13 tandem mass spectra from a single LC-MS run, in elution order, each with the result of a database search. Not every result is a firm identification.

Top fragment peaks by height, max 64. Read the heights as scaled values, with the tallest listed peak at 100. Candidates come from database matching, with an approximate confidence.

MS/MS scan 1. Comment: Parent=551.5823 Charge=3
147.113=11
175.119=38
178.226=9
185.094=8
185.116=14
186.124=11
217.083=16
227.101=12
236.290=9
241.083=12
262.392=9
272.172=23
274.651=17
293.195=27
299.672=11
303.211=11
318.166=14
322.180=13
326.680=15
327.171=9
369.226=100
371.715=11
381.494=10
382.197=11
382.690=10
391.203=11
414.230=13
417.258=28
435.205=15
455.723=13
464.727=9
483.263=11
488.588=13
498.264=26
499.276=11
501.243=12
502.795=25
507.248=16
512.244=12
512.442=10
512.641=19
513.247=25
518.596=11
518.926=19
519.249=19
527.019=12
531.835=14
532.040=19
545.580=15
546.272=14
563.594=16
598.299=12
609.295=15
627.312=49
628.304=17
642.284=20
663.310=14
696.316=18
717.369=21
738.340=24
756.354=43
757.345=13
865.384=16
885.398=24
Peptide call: RKTS(+79.97)QSEEEEPPR (40%); or RKTSQS(+79.97)EEEEPPR (30%); or RKT(+79.97)SQSEEEEPPR (25%)
Ions assigned (top candidate): 175.119 y1, 185.116 y3++, 272.172 y2, 369.226 y3, 464.727 b8-H3PO4++, 498.264 y4, 518.926 parent-H3PO4+++, 545.580 parent-H2O+++, 609.295 y5-H2O, 627.312 y5, 738.340 y6-H2O, 756.354 y6, 885.398 y7

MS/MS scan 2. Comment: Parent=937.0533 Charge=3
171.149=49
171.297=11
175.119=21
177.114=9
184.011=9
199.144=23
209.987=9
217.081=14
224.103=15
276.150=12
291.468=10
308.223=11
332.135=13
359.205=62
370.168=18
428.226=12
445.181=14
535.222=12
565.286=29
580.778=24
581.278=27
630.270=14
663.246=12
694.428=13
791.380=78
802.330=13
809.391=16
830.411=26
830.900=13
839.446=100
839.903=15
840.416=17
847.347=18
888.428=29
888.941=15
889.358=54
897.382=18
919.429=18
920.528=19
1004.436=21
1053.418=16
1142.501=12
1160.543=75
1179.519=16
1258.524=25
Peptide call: VVNGPAS(+79.97)PSESTSEEPGSQPEHS(+79.97)PSR (60%); or VVNGPASPS(+79.97)ESTSEEPGSQPEHS(+79.97)PSR (10%); or VVNGPASPSES(+79.97)TSEEPGSQPEHS(+79.97)PSR (5%)
Ions assigned (top candidate): 171.149 a2, 175.119 y1, 199.144 b2, 217.081 internal SE, 332.135 y5++, 359.205 y3, 428.226 y4-H3PO4, 445.181 y7++, 565.286 y5-H3PO4, 580.778 y11-H3PO4++, 581.278 y11-H3PO4++ isotope, 791.380 y7-H3PO4, 802.330 y14++, 889.358 y7, 1160.543 y11-H3PO4, 1258.524 y11

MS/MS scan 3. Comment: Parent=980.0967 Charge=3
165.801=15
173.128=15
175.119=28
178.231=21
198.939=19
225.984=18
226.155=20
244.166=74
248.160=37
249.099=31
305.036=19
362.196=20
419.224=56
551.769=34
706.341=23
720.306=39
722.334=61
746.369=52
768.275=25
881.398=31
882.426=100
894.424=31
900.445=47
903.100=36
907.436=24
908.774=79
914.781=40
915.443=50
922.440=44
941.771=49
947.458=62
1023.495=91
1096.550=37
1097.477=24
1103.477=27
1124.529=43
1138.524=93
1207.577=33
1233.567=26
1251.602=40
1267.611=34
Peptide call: LSTS(+79.97)PATRDEAAS(+79.97)PGAKDTSLSSEGNTK (35%); or LS(+79.97)TS(+79.97)PATRDEAASPGAKDTSLSSEGNTK (15%); or LST(+79.97)S(+79.97)PATRDEAASPGAKDTSLSSEGNTK (10%); or LS(+79.97)TSPATRDEAAS(+79.97)PGAKDTSLSSEGNTK (10%)
Ions assigned (top candidate): 173.128 a2, 248.160 y2, 419.224 y4, 720.306 b7-H2O, 722.334 y7, 746.369 y15++, 922.440 y9, 1023.495 y10, 1138.524 y11

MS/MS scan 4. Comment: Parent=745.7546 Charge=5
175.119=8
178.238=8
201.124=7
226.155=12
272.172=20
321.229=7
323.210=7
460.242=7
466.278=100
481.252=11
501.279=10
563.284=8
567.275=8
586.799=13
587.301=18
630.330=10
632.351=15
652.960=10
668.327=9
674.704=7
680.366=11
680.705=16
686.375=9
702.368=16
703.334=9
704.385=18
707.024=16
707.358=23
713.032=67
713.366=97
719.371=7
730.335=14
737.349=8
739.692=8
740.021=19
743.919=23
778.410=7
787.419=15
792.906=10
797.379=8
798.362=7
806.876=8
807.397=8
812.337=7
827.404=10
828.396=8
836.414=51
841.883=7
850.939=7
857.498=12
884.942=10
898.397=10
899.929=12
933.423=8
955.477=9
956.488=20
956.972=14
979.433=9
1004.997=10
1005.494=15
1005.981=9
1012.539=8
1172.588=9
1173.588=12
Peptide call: ARPSS(+79.97)PSTTWHRPASPC(+57.02)PSPGPGHALPPKPPS(+79.97)PR (35%); or ARPS(+79.97)SPSTTWHRPASPC(+57.02)PSPGPGHALPPKPPS(+79.97)PR (10%)
Ions assigned (top candidate): 175.119 y1, 272.172 y2, 323.210 internal PPK, 481.252 b5-H3PO4, 652.960 b17+++, 707.358 y13-NH3++, 743.919 y15-H3PO4++, 792.906 y15++, 798.362 b14-NH3++, 806.876 b14++, 836.414 y16++, 841.883 b15-NH3++, 857.498 y8-H3PO4, 884.942 y17++, 955.477 y8

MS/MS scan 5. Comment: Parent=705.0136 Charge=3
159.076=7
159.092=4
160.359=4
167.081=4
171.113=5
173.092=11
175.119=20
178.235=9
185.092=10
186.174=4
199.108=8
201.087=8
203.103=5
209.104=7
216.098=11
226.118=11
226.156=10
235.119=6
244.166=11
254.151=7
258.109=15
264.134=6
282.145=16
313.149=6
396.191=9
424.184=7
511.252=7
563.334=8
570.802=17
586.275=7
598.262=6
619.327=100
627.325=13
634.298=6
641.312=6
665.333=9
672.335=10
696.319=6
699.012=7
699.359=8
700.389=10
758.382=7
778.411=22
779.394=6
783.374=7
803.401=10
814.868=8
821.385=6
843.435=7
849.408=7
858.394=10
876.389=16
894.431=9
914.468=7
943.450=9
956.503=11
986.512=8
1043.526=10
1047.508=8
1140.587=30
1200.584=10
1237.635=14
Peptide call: TPKDS(+79.97)PGIPPSANAHQLFR (90%); or T(+79.97)PKDSPGIPPSANAHQLFR (5%)
PTMs: phosphorylation on S5 | Monoisotopic mass: 2112.0154 Da
Ions assigned (top candidate): 159.076 internal SA, 167.081 internal PS-H2O, 171.113 a2, 175.119 y1, 185.092 internal PS, 199.108 b2, 209.104 internal AH, 226.156 internal PK, 264.134 internal PPS-H2O, 282.145 internal PPS, 511.252 b5-H3PO4, 563.334 y4, 570.802 y10++, 619.327 y11++, 665.333 b7-H3PO4, 699.012 parent-H2O+++, 700.389 y5, 778.411 b8-H3PO4, 876.389 b8, 956.503 y8, 1043.526 y9, 1140.587 y10, 1237.635 y11

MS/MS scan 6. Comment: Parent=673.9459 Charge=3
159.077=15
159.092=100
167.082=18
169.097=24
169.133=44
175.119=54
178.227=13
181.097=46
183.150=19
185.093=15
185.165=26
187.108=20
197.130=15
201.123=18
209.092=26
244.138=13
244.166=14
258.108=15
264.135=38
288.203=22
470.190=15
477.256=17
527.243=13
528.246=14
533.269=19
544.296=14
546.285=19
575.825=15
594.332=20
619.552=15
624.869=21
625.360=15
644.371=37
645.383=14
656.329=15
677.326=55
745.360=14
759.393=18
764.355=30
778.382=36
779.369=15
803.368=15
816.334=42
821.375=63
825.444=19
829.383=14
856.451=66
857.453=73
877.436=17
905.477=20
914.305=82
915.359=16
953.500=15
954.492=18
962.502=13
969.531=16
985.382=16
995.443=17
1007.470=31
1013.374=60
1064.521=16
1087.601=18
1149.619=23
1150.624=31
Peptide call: RSSDS(+79.97)WDVWGSGSASNNK (55%); or RSS(+79.97)DSWDVWGSGSASNNK (25%); or RS(+79.97)SDSWDVWGSGSASNNK (10%)
Ions assigned (top candidate): 159.092 immonium W, 244.138 b2, 533.269 y5, 677.326 y7, 764.355 y8, 803.368 y9-H2O, 816.334 b7-H3PO4, 821.375 y9, 914.305 b7, 985.382 a8, 1013.374 b8

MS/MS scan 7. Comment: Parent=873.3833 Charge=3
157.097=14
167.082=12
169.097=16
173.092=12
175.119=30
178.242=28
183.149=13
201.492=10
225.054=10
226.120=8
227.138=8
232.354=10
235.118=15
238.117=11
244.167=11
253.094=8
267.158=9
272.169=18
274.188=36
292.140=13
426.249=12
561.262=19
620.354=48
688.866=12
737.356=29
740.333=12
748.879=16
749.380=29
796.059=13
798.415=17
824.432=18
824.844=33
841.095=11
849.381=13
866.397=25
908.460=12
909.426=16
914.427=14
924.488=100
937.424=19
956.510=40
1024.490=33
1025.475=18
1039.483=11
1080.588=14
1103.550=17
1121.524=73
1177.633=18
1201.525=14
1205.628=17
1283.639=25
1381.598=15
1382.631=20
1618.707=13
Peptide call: (-17.03)-QSLGES(+79.97)PRTLS(+79.97)PTPSAEGYQDVR (35%); or (-17.03)-QS(+79.97)LGESPRTLS(+79.97)PTPSAEGYQDVR (15%); or (-17.03)-QS(+79.97)LGES(+79.97)PRTLSPTPSAEGYQDVR (10%); or (-17.03)-QSLGESPRT(+79.97)LS(+79.97)PTPSAEGYQDVR (5%)
Ions assigned (top candidate): 175.119 y1, 274.188 y2, 561.262 y10++, 737.356 y6, 849.381 y7-NH3, 866.397 y7, 937.424 y8, 1121.524 y10, 1201.525 b11-H3PO4

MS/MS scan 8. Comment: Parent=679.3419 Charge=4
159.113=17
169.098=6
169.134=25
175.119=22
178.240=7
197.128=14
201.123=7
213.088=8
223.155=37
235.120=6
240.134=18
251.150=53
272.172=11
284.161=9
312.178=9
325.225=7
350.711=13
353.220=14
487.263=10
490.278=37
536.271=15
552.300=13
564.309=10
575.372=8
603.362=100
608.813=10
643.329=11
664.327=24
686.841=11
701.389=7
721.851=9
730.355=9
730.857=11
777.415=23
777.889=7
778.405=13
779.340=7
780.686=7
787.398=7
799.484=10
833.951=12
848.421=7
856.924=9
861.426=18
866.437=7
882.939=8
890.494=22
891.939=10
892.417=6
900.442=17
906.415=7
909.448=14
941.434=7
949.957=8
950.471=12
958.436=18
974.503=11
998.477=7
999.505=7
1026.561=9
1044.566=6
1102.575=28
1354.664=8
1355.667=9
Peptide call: HIPAALPVSGTLSSS(+79.97)NPDLLQSHHR (80%); or HIPAALPVSGTLSS(+79.97)SNPDLLQSHHR (15%)
Ions assigned (top candidate): 169.098 internal PA, 169.134 internal PV-CO, 175.119 y1, 197.128 internal PV, 201.123 internal LS, 213.088 internal PD, 223.155 a2, 240.134 internal PAA, 251.150 b2, 284.161 internal PVS, 312.178 y2, 350.711 b7++, 353.220 internal IPAA, 490.278 b5, 536.271 y4, 603.362 b6, 608.813 y10++, 643.329 y11-H3PO4++, 664.327 y5, 686.841 y12-H3PO4++, 730.355 y13-H3PO4++, 730.857 y13-H3PO4++ isotope, 777.415 y6, 779.340 y13++, 799.484 b8, 890.494 y7, 906.415 y16-NH3++, 909.448 y17-H3PO4++, 958.436 y17++, 1102.575 y9

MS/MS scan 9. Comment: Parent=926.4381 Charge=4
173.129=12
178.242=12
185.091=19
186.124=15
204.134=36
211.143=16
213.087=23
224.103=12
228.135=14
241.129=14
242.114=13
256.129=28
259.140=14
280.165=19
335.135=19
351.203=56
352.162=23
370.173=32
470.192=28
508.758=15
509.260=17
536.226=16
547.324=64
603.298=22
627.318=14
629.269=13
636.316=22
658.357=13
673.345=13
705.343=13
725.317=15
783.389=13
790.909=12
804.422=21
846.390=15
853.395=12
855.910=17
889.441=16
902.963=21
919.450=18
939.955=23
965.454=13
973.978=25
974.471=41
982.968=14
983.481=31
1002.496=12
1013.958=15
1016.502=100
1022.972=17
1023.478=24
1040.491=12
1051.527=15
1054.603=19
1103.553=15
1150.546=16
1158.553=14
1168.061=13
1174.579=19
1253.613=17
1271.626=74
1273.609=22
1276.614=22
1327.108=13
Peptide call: EGSPLKEESLAREDS(+79.97)PLGSPGSQPGTPDEQPVFGK (45%); or EGSPLKEES(+79.97)LAREDSPLGSPGSQPGTPDEQPVFGK (20%); or EGSPLKEESLAREDSPLGS(+79.97)PGSQPGTPDEQPVFGK (10%); or EGS(+79.97)PLKEESLAREDSPLGSPGSQPGTPDEQPVFGK (10%)
Ions assigned (top candidate): 185.091 internal SP, 186.124 y2-H2O, 204.134 y2, 211.143 internal PL, 213.087 internal PD, 224.103 internal GSP-H2O, 242.114 internal GSP, 256.129 internal PGT, 351.203 y3, 370.173 internal PGSQ, 508.758 y9++, 509.260 y9++ isotope, 547.324 y5, 627.318 y12-H2O++, 636.316 y12++, 658.357 y6-NH3, 705.343 b13-NH3++, 804.422 y7, 853.395 b8-NH3, 855.910 y17-NH3++, 919.450 y8, 982.968 b19-H3PO4++, 1016.502 y9, 1022.972 b19-H2O++, 1023.478 b19-H2O++ isotope, 1174.579 y11, 1253.613 y12-H2O, 1271.626 y12

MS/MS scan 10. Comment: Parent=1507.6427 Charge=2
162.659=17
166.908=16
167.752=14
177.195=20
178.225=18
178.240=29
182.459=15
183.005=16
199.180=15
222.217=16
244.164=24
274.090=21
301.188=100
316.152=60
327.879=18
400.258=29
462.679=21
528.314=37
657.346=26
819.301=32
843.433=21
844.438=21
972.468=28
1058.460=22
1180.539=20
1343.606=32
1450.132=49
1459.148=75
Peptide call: SDLIEDEELEDTGKGS(+79.97)EDEWEQVGPK (65%); or SDLIEDEELEDT(+79.97)GKGSEDEWEQVGPK (20%)
Ions assigned (top candidate): 244.164 y2, 301.188 y3, 316.152 b3, 400.258 y4, 528.314 y5, 657.346 y6, 843.433 y7, 844.438 y7 isotope, 972.468 y8

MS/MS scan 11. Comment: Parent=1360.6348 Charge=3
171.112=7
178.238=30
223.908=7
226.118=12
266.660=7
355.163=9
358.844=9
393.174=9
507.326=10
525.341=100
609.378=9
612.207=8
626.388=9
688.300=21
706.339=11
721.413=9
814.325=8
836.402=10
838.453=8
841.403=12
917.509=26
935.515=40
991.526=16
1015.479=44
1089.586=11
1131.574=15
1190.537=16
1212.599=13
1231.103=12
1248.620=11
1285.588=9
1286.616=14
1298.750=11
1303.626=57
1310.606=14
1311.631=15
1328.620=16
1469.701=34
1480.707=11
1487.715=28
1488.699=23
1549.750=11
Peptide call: IPQEPRPSPEGDPSPPPPPT(+79.97)PMSALVPDT(+79.97)PPDTPPALK (55%); or IPQEPRPSPEGDPSPPPPPTPMS(+79.97)ALVPDT(+79.97)PPDTPPALK (25%); or IPQEPRPSPEGDPS(+79.97)PPPPPTPMSALVPDT(+79.97)PPDTPPALK (5%)
Ions assigned (top candidate): 226.118 internal PQ, 355.163 internal PQE, 525.341 y5, 626.388 y6, 721.413 b6, 838.453 y8, 841.403 b16++, 917.509 y9-H2O, 935.515 y9, 1131.574 b10, 1286.616 b12-NH3, 1303.626 b12, 1310.606 y12-H2O, 1328.620 y12, 1469.701 b14-H2O, 1487.715 b14

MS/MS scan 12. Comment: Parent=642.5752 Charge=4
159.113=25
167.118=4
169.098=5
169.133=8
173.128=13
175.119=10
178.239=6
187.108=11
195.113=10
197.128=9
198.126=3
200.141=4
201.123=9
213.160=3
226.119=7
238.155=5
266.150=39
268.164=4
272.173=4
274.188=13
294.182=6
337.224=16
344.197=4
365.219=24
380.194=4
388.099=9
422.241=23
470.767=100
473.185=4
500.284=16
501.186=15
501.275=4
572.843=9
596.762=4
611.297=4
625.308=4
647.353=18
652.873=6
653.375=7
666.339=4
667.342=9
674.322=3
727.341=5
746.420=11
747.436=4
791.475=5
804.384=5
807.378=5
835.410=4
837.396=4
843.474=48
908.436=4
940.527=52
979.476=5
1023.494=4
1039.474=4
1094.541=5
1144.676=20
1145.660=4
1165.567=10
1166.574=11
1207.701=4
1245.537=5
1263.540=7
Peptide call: SVATGPMT(+79.97)PQAAAPPAVPPVFPEVR (50%); or SVAT(+79.97)GPMTPQAAAPPAVPPVFPEVR (25%); or S(+79.97)VATGPMTPQAAAPPAVPPVFPEVR (25%)
Ions assigned (top candidate): 159.113 a2, 167.118 internal PP-CO, 169.098 b2-H2O, 169.133 internal VP-CO, 175.119 y1, 187.108 b2, 195.113 internal PP, 197.128 internal VP, 198.126 internal PQ-CO, 226.119 internal PQ, 266.150 internal APP, 268.164 internal PAV, 274.188 y2, 294.182 internal VPP, 344.197 internal PVF, 365.219 internal PPAV, 422.241 y7++, 470.767 y8++, 500.284 y4, 647.353 y5, 652.873 y12++, 653.375 y12++ isotope, 667.342 internal PPVFPE, 727.341 b8-H3PO4, 746.420 y6, 843.474 y7, 940.527 y8, 1023.494 b11-H3PO4, 1094.541 b12-H3PO4, 1165.567 b13-H3PO4, 1166.574 b13-H3PO4 isotope, 1245.537 b13-H2O, 1263.540 b13

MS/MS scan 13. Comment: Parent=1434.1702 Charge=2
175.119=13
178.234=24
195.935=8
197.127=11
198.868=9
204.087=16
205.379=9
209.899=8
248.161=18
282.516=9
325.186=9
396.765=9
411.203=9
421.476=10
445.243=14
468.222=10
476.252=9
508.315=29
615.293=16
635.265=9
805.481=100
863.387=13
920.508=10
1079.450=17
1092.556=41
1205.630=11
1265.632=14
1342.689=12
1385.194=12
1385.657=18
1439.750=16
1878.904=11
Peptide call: GNS(+79.97)GLGFSIAGGTDNPHIGDDPSIFITK (65%); or GNSGLGFS(+79.97)IAGGTDNPHIGDDPSIFITK (15%); or GNSGLGFSIAGGT(+79.97)DNPHIGDDPSIFITK (10%)
Ions assigned (top candidate): 248.161 y2, 445.243 internal PSIF, 468.222 b6-H3PO4, 508.315 y4, 615.293 b7-H3PO4, 805.481 y7, 920.508 y8, 1092.556 y10, 1205.630 y11, 1342.689 y12, 1439.750 y13

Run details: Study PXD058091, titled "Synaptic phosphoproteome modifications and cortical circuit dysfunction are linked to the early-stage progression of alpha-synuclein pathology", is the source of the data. This sample is of Mus musculus origin. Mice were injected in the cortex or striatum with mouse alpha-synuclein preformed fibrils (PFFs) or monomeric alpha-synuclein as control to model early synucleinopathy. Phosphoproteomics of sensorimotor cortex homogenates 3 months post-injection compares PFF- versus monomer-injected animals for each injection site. Conditions of this sample: strain: C57; material: sensorimotor cortex homogenate; treatment: monomeric alpha-synuclein (control); time: 3 months post-injection; extract: phosphopeptide enrichment (PolyMAC). The sample was digested using trypsin. Spectra from Orbitrap Fusion Lumos, fragmentation method HCD.